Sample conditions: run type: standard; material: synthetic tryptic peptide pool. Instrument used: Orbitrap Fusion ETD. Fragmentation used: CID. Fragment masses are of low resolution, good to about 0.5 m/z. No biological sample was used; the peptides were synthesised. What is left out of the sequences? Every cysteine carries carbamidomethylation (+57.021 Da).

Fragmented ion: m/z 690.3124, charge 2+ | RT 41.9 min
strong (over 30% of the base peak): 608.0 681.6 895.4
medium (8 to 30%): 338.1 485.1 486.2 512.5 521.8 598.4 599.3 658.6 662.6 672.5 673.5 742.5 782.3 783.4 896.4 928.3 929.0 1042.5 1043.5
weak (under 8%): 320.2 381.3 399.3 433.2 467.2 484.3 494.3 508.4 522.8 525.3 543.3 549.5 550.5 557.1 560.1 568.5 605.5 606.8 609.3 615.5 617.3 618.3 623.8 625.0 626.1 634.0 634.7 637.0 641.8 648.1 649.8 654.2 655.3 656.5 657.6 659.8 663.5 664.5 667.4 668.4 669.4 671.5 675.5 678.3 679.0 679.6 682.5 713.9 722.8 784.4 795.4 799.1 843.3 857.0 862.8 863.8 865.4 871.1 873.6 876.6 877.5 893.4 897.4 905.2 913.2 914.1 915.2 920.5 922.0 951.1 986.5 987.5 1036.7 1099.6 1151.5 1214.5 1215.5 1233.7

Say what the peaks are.
y3 = 338.1 | y4 = 485.1 | y5 = 598.4 | y10 = 1151.5 | b7 = 782.3 | b8 = 895.4 | b9 = 1042.5 | b9++ = 521.8 | b10 = 1099.6 | b11 = 1214.5 | b11++ = 608.0 | b8-H2O = 877.5 | precursor-H2O++ = 681.6 | y4 iso1 = 486.2 | b8 iso1 = 896.4 | b11 iso1 = 1215.5

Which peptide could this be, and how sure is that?
DLDSHTLIM(ox)GDF
Posterior probability: 99%